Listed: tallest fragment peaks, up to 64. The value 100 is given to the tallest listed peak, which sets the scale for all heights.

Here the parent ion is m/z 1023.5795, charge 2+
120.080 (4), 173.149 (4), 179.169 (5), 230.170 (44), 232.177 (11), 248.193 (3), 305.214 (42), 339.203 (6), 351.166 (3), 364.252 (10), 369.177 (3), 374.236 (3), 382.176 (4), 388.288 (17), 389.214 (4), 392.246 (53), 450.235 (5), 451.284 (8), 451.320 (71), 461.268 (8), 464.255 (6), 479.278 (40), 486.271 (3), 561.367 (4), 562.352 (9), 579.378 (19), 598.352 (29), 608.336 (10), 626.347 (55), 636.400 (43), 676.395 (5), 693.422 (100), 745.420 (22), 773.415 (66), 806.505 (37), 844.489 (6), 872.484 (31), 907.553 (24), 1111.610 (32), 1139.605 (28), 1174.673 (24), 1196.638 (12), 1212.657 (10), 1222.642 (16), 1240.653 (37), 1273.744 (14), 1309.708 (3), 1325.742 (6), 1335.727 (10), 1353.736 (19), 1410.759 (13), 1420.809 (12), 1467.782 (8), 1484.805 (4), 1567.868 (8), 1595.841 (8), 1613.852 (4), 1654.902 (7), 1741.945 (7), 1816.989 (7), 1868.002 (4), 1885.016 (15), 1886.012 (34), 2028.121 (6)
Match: (tmtpro)-SSFFVN(-nh3)GLTLGGQK(tmtpro) (prob. 70%)
Neutral mass: 2045.144 Da
Peaks accounted for: y1 = 451.32 | y2 = 579.38 | y3 = 636.40 | y4 = 693.42 | y5 = 806.51 | y6 = 907.55 | y9 = 1174.67 | y10 = 1273.74 | y11 = 1420.81 | y12 = 1567.87 | y13 = 1654.90 | b1 = 392.25 | b2 = 479.28 | b3 = 626.35 | b4 = 773.42 | b5 = 872.48 | b8 = 1139.61 | b9 = 1240.65 | b10 = 1353.74 | b11 = 1410.76 | b12 = 1467.78 | b13 = 1595.84 | y2-H2O = 561.37 | y2-NH3 = 562.35 | y4-NH3 = 676.40 | b2-H2O = 461.27 | b3-H2O = 608.34 | b9-H2O = 1222.64 | b10-H2O = 1335.73 | a1 = 364.25 | a2 = 451.28 | a3 = 598.35 | a4 = 745.42 | a5 = 844.49 | a8 = 1111.61 | a9 = 1212.66 | a10 = 1325.74 | int N(-nh3)GLT = 369.18 | int SFF = 382.18 | immonium F = 120.08 | intact tag = 305.21

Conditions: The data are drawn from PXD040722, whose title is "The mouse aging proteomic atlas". The sample was taken from Mus musculus. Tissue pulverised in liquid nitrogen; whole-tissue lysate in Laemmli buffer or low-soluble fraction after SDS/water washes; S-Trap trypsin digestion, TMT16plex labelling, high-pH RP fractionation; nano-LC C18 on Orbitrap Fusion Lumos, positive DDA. Recorded for this sample: strain: C57BL/6J; genotype: wild type; mixed in run: ages 6, 15, 24 and 30 months. The protease here was trypsin. Spectra were acquired on Orbitrap Fusion Lumos.